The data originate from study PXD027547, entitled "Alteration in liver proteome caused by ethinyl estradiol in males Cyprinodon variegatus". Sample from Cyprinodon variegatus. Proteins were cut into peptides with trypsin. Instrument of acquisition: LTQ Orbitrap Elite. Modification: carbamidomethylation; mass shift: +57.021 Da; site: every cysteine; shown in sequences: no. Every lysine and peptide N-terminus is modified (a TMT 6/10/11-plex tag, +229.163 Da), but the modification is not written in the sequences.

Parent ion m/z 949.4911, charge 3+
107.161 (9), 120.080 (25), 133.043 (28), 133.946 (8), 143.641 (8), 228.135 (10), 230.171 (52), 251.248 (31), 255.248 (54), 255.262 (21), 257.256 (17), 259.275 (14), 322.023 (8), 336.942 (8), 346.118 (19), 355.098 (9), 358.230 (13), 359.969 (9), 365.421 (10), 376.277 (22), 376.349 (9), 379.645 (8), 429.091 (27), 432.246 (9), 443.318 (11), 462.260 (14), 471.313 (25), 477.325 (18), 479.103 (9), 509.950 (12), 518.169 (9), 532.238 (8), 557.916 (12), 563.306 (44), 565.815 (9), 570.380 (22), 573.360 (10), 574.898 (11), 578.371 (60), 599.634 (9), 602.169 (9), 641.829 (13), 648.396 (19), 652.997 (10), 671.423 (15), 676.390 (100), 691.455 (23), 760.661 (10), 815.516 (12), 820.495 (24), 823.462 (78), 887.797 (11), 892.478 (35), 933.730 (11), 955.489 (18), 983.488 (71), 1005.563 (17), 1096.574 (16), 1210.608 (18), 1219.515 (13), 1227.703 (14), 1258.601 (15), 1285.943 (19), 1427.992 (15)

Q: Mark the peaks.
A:
376.28 → y1 +K
477.33 → y2 +T
578.37 → y3 +T
691.46 → y4 +I
820.50 → y5 +E
1005.56 → y7 +GQ
462.26 → b2 +MT
563.31 → b3 +T
676.39 → b4 +L
823.46 → b5 +F
983.49 → b6 +C
1096.57 → b7 +I
1210.61 → b8 +N
648.40 → a4
955.49 → a6
228.14 → int(IN)
346.12 → int(CGQ)
120.08 → imm(F)
133.04 → imm(C(cam))
230.17 → tag ion

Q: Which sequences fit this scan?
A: MTTLFCINALSEACGQEITTK - 99%

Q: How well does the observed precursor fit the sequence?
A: Using the theoretical m/z of 949.4883, one obtains an error of +3.0 ppm.

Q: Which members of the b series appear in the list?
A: b2, b3, b4, b5, b6, b7 and b8.

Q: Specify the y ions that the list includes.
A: y1, y2, y3, y4, y5 and y7.